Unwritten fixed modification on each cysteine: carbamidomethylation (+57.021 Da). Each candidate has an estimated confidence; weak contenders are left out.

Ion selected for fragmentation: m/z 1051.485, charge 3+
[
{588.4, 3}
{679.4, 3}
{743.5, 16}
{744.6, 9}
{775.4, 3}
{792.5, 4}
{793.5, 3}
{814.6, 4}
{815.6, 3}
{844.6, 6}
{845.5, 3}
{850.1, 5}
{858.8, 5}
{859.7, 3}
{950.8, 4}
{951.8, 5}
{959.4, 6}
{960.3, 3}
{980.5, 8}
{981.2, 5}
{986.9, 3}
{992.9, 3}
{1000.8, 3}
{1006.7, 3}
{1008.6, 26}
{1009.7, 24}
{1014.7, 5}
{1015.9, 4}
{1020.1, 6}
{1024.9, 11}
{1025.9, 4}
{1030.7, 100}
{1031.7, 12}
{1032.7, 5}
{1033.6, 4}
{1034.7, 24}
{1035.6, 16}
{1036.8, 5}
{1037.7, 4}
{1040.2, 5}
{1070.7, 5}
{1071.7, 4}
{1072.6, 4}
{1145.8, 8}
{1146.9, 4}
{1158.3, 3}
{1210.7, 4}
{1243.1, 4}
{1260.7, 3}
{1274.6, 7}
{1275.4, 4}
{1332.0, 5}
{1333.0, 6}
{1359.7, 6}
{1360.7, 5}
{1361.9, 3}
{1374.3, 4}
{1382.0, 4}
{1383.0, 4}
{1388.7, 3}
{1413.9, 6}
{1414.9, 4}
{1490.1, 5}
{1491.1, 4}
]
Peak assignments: y24³⁺ = 980.5 | y19²⁺ = 1145.8 | b8-H2O = 959.4
Peptide call: ITIYDQENFQGKRM[+15.9949]EFTSSCPNVSER
How sure: very likely, 90%
Could also be: -
Modified residues: oxidation on M14
Formula: C133H206N38O47S2
Matched intensity: 5%
Bond coverage: 2 of 25
Source protein: Beta-crystallin A1 (Cryba1, P02525)
Stretches of unproven order: I1-T2, I3-E7, N8-R26

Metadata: Source organism: Mus musculus. The protease used was trypsin. These spectra were measured on LTQ Orbitrap Velos. Low-resolution MS/MS; allow 0.5 m/z on fragment masses.